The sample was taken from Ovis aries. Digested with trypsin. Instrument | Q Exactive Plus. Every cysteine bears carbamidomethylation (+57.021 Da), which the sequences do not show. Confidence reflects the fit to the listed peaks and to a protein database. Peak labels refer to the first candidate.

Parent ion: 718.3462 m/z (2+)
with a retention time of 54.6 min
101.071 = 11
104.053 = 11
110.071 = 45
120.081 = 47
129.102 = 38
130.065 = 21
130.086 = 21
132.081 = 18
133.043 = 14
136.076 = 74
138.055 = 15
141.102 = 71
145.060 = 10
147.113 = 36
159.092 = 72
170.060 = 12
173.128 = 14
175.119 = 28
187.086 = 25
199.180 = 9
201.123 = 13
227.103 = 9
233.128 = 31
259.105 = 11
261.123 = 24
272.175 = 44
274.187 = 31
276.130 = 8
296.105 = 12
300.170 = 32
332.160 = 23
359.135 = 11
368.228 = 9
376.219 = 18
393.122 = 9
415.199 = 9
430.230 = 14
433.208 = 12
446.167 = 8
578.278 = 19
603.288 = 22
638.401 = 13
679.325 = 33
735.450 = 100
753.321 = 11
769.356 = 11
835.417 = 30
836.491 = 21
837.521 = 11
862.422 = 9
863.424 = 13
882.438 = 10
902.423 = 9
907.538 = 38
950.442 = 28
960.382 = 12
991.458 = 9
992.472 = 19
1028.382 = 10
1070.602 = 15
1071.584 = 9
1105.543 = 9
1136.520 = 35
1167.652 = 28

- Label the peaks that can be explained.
  159.09 is imm. W | 272.18 is a_2 | 129.10 is y_1-H2O | 147.11 is y_1 | 1136.52 is y_10 | 679.33 is y_6 | 300.17 is b_2 | 835.42 is y_8 | 950.44 is y_9 | 130.09 is y_1-NH3 | 578.28 is y_5 | 376.22 is y_3 | 359.14 is internal WDG | 101.07 is imm. Q

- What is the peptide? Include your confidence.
  LWWDGVTSDTQK (very high)

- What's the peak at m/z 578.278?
  That peak, m/z 578.278, is y_5: the last 5 residues (SDTQK), charge 1+.